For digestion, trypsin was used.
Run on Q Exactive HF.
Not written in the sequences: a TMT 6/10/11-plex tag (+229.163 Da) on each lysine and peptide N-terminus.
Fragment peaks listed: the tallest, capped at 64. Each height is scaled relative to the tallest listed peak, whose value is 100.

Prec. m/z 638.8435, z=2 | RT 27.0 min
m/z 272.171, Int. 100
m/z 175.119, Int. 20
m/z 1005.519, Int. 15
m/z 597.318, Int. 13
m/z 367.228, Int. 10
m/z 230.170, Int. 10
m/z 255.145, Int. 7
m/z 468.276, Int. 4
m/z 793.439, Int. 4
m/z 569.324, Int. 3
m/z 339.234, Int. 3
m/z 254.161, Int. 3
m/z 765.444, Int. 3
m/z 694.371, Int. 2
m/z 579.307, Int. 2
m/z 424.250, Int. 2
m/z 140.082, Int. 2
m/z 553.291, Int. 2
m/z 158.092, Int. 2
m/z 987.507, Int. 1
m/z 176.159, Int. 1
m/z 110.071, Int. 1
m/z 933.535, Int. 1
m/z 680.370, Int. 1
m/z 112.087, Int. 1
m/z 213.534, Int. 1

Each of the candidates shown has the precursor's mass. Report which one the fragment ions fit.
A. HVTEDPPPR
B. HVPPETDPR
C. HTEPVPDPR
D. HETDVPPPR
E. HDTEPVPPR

HTEPVPDPR, labeled C.

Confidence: 0.99
Peaks accounted for:
110.071  Imm-H
112.087  Imm-R-NH3
158.092  y1-NH3
175.119  y1
230.170  tag ion
254.161  y2-H2O
255.145  y2-NH3
272.171  y2
339.234  a1
367.228  b1
468.276  b2
569.324  a3
579.307  b3-H2O
597.318  b3
680.370  y6
694.371  b4
765.444  a5
793.439  b5
987.507  b7-H2O
1005.519  b7